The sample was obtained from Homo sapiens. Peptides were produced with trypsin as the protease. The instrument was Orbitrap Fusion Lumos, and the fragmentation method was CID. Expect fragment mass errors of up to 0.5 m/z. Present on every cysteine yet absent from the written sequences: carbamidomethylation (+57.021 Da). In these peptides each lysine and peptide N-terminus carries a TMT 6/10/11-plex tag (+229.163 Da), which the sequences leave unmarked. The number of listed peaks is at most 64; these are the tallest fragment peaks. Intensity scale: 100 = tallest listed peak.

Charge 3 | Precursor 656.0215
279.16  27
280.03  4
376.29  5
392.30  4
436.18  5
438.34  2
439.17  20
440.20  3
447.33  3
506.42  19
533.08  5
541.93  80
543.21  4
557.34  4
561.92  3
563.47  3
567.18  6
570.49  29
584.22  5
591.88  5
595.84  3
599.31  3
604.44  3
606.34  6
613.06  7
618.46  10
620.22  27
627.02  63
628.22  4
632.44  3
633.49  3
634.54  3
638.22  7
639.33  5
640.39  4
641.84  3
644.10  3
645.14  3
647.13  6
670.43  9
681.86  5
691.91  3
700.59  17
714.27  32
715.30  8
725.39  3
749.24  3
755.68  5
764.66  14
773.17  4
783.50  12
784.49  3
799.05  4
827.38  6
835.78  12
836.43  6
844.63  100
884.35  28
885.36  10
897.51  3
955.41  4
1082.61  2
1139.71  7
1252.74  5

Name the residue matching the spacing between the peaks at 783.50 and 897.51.
The gap is 114.01, which matches asparagine (N), residue mass 114.04.

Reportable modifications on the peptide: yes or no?
No, none to report.

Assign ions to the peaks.
b13^2 = 844.63, b8^2 = 541.93, b10^2 = 627.02, y5 = 714.27, b9^2 = 570.49, y7 = 884.35, y2 = 279.16, y3 = 439.17, b7^2 = 506.42, b11^2 = 700.59, b12^2 = 764.66, b5 = 783.50, y7 M+1 = 885.36, b4 = 670.43, y5 M+1 = 715.30, b9 = 1139.71, y6 = 827.38, y4 = 567.18, b10 = 1252.74, b3 = 557.34, y8 = 955.41, b6 = 897.51, b5 M+1 = 784.49, b8 = 1082.61

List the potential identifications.
* LDVLINNAGIFQCPY, 99%

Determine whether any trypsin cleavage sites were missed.
None.

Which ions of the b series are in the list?
b3, b4, b5, b6, b7, b8, b9, b10, b11, b12 and b13.